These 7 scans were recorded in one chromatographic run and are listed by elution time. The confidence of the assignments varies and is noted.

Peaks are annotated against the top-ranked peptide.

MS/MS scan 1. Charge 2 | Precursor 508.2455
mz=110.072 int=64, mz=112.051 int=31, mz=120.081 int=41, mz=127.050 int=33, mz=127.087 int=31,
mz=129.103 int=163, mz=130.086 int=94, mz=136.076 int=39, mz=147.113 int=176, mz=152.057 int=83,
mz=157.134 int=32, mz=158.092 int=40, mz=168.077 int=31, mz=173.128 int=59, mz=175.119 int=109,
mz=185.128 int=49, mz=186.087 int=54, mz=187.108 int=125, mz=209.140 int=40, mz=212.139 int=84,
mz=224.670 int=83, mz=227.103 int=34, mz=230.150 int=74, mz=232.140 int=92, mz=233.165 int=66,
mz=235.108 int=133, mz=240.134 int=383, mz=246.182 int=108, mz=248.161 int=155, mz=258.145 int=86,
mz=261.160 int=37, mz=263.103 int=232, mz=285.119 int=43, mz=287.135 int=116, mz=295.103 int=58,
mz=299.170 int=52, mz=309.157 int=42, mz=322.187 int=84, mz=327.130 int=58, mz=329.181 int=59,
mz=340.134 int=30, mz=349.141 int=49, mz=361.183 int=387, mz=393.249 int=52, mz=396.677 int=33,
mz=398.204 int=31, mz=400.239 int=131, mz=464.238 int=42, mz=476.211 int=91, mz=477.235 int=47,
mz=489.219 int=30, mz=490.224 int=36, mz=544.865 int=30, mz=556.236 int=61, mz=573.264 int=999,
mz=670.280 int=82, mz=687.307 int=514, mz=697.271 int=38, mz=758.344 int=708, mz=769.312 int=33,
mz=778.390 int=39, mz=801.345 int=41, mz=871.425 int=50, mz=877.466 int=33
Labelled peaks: 175.12 -> y1 | 232.14 -> y2 | 361.18 -> y3 | 476.21 -> y4 | 573.26 -> y5 | 287.14 -> y5++ | 687.31 -> y6 | 758.34 -> y7 | 871.43 -> y8 | 258.15 -> b3 | 329.18 -> b4 | 158.09 -> y1-NH3 | 556.24 -> y5-NH3 | 670.28 -> y6-NH3 | 127.05 -> b2-H2O | 240.13 -> b3-H2O | 230.15 -> a3 | 157.13 -> internal-IA-CO | 185.13 -> internal-IA | 186.09 -> internal-AN | 299.17 -> internal-IAN | 327.13 -> internal-NPD
Match: GSIANPDEGR (prob. 0.99)

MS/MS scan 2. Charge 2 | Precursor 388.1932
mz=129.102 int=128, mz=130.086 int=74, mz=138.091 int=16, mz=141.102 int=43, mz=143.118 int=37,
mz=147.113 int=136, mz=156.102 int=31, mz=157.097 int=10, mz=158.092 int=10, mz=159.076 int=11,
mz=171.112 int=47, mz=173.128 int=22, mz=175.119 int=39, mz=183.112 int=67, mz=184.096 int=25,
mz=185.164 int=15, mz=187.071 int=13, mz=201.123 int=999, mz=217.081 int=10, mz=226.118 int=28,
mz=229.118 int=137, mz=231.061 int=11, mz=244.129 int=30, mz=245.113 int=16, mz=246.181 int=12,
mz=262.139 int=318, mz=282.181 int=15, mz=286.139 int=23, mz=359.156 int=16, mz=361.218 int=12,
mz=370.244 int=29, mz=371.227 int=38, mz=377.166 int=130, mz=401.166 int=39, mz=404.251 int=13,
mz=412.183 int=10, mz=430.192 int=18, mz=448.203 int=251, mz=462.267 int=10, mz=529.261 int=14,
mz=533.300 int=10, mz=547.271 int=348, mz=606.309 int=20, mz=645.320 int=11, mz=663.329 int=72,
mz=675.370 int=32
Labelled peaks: 147.11 -> y1 | 262.14 -> y2 | 377.17 -> y3 | 448.20 -> y4 | 547.27 -> y5 | 229.12 -> b2 | 129.10 -> y1-H2O | 130.09 -> y1-NH3 | 244.13 -> y2-H2O | 245.11 -> y2-NH3 | 359.16 -> y3-H2O | 430.19 -> y4-H2O | 529.26 -> y5-H2O | 201.12 -> a2 | 143.12 -> internal-VA-CO | 159.08 -> internal-AD-CO | 171.11 -> internal-VA | 187.07 -> internal-AD | 231.06 -> internal-DD | 286.14 -> internal-VAD | 401.17 -> internal-VADD
Match: DLVADDK (prob. 0.99)

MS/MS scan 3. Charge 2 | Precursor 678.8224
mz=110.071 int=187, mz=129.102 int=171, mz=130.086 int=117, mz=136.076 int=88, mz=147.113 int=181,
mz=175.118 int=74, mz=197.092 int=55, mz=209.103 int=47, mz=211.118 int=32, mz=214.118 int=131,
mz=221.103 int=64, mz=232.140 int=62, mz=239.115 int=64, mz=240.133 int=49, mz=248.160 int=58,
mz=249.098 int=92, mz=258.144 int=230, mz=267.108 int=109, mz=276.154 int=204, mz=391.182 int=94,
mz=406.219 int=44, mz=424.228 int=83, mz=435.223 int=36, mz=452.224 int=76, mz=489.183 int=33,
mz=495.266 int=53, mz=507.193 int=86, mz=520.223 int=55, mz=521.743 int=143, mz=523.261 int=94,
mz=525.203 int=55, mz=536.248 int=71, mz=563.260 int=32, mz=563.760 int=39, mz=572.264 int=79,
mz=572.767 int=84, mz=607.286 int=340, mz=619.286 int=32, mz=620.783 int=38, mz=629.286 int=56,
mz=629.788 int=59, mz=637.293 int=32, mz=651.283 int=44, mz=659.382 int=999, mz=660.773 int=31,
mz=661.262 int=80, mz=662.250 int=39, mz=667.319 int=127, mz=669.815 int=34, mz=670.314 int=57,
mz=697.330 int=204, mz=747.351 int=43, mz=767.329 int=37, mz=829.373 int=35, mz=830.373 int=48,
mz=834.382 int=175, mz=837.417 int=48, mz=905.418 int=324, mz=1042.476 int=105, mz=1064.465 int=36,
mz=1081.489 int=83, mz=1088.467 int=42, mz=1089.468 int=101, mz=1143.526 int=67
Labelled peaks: 147.11 -> y1 | 276.15 -> y2 | 391.18 -> y3 | 520.22 -> y4 | 747.35 -> y6 | 834.38 -> y7 | 905.42 -> y8 | 1042.48 -> y9 | 521.74 -> y9++ | 1143.53 -> y10 | 572.26 -> y10++ | 629.29 -> y11++ | 214.12 -> b2 | 452.22 -> b4 | 523.26 -> b5 | 837.42 -> b8 | 1081.49 -> b10 | 129.10 -> y1-H2O | 130.09 -> y1-NH3 | 258.14 -> y2-H2O | 563.26 -> y10-H2O++ | 197.09 -> b2-NH3 | 1064.47 -> b10-NH3 | 424.23 -> a4 | 495.27 -> a5 | 669.82 -> p-H2O++ | 670.31 -> p-NH3++ | 209.10 -> internal-HA | 211.12 -> internal-TH-CO | 221.10 -> internal-TH-H2O | 239.12 -> internal-TH | 110.07 -> immonium H | 563.76 -> y10-H2O++ 13C | 572.77 -> y10++ 13C | 629.79 -> y11++ 13C
Match: VNTHASNLEDEK (prob. 0.99)

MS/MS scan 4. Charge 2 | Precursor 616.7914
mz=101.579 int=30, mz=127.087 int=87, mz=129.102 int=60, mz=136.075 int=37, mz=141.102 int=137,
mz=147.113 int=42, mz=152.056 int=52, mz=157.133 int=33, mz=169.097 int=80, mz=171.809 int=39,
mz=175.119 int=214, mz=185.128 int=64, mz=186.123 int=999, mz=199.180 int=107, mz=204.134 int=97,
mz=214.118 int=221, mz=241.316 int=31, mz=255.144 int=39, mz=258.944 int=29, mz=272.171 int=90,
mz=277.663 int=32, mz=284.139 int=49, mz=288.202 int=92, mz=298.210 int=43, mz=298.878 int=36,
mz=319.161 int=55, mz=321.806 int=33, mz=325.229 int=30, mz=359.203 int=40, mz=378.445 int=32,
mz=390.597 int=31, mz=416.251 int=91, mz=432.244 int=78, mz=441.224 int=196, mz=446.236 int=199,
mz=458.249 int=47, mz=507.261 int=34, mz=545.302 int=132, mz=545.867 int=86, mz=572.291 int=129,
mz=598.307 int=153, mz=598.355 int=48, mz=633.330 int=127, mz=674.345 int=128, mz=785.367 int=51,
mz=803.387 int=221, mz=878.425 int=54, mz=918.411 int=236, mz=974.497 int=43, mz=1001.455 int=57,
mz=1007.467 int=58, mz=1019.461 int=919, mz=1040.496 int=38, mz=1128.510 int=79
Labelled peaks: 175.12 -> y1 | 272.17 -> y2 | 359.20 -> y3 | 446.24 -> y4 | 545.30 -> y5 | 674.35 -> y6 | 803.39 -> y7 | 918.41 -> y8 | 1019.46 -> y9 | 214.12 -> b2 | 255.14 -> y2-NH3 | 1001.46 -> y9-H2O | 186.12 -> a2
Match: NVTDEEVSSPR (prob. 0.99)

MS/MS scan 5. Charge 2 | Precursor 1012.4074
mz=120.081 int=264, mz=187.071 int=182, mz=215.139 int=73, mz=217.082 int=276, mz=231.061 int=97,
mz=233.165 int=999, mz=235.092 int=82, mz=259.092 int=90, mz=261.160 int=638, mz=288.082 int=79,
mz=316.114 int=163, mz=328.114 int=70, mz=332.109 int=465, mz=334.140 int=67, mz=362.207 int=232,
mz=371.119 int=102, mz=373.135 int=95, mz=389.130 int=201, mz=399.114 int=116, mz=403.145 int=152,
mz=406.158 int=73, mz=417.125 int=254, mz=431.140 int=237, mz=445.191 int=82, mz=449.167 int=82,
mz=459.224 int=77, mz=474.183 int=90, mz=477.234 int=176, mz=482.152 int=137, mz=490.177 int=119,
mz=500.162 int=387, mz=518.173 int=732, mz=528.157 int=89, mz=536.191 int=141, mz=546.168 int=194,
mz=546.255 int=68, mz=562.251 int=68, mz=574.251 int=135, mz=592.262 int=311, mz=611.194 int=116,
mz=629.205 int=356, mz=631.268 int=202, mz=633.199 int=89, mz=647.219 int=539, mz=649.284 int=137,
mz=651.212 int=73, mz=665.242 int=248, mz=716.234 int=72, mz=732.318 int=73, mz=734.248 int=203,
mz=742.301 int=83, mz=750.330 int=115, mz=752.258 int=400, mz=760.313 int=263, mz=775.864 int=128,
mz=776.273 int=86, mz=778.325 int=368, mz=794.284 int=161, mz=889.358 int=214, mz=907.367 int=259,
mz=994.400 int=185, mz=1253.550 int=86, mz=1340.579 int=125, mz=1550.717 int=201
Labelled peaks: 261.16 -> b2 | 649.28 -> b6 | 631.27 -> b6-H2O | 732.32 -> b7-CH4SO | 233.17 -> a2 | 120.08 -> immonium F
Match: IFGDSEM[+15.9949]FC[+57.0215]ASDDSEGLK (prob. 0.60)

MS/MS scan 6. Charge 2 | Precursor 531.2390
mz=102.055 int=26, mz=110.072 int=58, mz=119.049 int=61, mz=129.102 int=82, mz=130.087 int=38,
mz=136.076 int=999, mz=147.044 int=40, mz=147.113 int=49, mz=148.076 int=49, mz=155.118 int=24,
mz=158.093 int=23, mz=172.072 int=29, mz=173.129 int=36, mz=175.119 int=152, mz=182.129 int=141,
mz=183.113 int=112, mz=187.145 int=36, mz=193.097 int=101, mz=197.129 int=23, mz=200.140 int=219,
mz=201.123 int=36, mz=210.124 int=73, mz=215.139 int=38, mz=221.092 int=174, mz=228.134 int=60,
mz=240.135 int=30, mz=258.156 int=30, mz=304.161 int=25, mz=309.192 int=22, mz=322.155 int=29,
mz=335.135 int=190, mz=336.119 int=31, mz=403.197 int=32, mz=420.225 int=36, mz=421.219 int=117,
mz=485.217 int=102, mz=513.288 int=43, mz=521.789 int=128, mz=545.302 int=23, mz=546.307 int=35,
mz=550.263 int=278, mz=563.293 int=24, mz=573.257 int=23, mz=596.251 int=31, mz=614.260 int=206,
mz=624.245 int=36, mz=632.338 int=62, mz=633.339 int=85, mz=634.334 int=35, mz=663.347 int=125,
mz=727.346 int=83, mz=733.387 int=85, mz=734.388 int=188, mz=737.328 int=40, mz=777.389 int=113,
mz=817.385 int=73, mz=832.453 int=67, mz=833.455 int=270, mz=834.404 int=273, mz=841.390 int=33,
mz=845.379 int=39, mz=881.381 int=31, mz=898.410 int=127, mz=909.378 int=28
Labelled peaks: 175.12 -> y1 | 322.16 -> y2 | 485.22 -> y3 | 614.26 -> y4 | 727.35 -> y5 | 841.39 -> y6 | 898.41 -> y7 | 221.09 -> b2 | 335.14 -> b3 | 158.09 -> y1-NH3 | 258.16 -> y2-CH4SO | 421.22 -> y3-CH4SO | 550.26 -> y4-CH4SO | 596.25 -> y4-H2O | 663.35 -> y5-CH4SO | 777.39 -> y6-CH4SO | 881.38 -> y7-NH3 | 193.10 -> a2 | 102.06 -> immonium E | 136.08 -> immonium Y
Match: YGNIEYM[+15.9949]R (prob. 0.99)

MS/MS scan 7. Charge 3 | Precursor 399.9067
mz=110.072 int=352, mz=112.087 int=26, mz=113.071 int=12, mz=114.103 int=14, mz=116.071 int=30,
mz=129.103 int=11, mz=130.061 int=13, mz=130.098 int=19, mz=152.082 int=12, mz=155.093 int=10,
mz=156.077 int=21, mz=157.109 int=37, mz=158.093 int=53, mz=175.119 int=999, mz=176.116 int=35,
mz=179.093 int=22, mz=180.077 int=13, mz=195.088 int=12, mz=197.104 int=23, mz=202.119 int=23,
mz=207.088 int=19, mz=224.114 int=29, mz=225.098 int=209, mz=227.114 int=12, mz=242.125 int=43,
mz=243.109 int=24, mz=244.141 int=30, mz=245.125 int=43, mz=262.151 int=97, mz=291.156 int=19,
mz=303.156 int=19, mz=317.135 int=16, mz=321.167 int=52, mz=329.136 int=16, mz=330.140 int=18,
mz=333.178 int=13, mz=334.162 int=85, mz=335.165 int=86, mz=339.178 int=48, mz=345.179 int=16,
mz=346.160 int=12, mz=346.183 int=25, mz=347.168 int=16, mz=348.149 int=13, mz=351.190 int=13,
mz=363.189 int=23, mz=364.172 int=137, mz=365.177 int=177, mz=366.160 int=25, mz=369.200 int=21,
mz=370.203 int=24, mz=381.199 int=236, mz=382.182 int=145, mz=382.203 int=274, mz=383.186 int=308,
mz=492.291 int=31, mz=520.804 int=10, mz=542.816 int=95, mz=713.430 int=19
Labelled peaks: 175.12 -> y1 | 713.43 -> y7 | 492.29 -> y9++ | 542.82 -> y10++ | 157.11 -> y1-H2O | 158.09 -> y1-NH3 | 112.09 -> immonium R-NH3
Match: ITNRPLAGTVR (prob. 0.90)

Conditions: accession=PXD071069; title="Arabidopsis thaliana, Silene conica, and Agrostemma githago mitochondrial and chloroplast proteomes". The study asks how loss of mitochondrial tRNA and ribosomal protein genes has reshaped the mitochondrial translation machinery, by comparing proteomes of purified mitochondria, purified chloroplasts and total leaf tissue across flowering plants with different mitochondrial gene content. Two biological replicates were taken per species and sample type. This subset holds the Arabidopsis thaliana purified chloroplast replicates. Experimental condition: organism: Arabidopsis thaliana; strain: Col-0; material: purified chloroplasts from rosette leaves; time: about 9 weeks after sowing; medium: potting mix, short day (10 h light); extract: PreOmics iST lysis, S-trap tryptic digest. The digestion used trypsin. Fragmentation was carried out by HCD, with Q Exactive HF as the instrument.